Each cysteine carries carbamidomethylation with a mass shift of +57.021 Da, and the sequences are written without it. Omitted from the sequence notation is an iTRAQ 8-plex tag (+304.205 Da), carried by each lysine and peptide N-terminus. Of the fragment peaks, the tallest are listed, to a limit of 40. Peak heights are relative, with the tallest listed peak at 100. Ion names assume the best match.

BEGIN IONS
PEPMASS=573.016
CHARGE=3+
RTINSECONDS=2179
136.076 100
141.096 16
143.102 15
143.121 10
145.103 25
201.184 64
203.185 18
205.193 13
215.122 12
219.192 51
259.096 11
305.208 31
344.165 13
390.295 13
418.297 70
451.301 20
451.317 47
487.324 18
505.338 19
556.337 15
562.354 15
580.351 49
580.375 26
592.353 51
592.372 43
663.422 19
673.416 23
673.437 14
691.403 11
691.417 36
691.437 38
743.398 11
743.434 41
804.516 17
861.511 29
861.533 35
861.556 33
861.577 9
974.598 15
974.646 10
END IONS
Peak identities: {"y1 +K": 451.317, "y2 +E": 580.351, "y3 +Y": 743.434, "b1 +L": 418.297, "b2 +S": 505.338, "b3 +S": 592.353, "b4 +V": 691.437, "b5 +L": 804.516, "b6 +G": 861.533, "y2-H2O": 562.354, "b2-H2O": 487.324, "b4-H2O": 673.416, "a1": 390.295, "Imm-Y": 136.076}
ID: LSSVLGIYEK (0.99)
Matched intensity: 48%; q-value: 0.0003; Neutral mass: 1716.026 Da

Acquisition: Biological source: Arachis hypogaea. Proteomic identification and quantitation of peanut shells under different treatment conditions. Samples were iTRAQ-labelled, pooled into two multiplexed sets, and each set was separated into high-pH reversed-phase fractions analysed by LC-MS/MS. Sample details: run type: fraction series; material: shell; extract: high-pH reversed-phase peptide fraction; itraq channels: mixed treatment conditions. Enzymatic digestion was performed using trypsin. Acquisition instrument: TripleTOF 5600.